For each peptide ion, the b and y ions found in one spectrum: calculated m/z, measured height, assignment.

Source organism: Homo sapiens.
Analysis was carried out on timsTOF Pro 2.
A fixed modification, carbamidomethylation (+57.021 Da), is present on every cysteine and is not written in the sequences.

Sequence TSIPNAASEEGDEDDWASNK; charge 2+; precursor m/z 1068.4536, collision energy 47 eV
419.225, 64 = y4; 605.304, 28 = y5; 655.341, 100 = b7; 720.331, 33 = y6; 835.358, 26 = y7; 871.416, 41 = b9; 1136.449, 35 = y10; 1265.492, 25 = y11

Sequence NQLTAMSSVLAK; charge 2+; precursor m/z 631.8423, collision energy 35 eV
331.234, 100 = y3; 356.193, 5 = b3; 430.302, 79 = y4; 517.334, 60 = y5; 604.366, 45 = y6; 735.407, 66 = y7; 806.444, 37 = y8; 907.492, 67 = y9; 1020.576, 47 = y10

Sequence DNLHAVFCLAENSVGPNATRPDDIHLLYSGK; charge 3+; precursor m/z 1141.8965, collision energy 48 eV
343.161, 39 = b3; 454.230, 50 = y4; 480.220, 49 = b4; 551.257, 51 = b5; 567.314, 100 = y5; 650.326, 43 = b6; 797.394, 39 = b7; 930.541, 26 = y8; 1141.546, 32 = b10; 1142.072, 29 = y21^2

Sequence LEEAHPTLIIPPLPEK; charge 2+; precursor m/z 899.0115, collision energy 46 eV
373.208, 37 = y3; 443.214, 81 = b4; 580.273, 76 = b5; 677.325, 100 = b6; 680.398, 86 = y6; 778.373, 77 = b7; 793.482, 62 = y7; 891.457, 77 = b8; 1004.541, 58 = b9; 1117.625, 80 = b10
1217.750, 52 = y11; 1424.815, 42 = b13; 1425.846, 8 = y13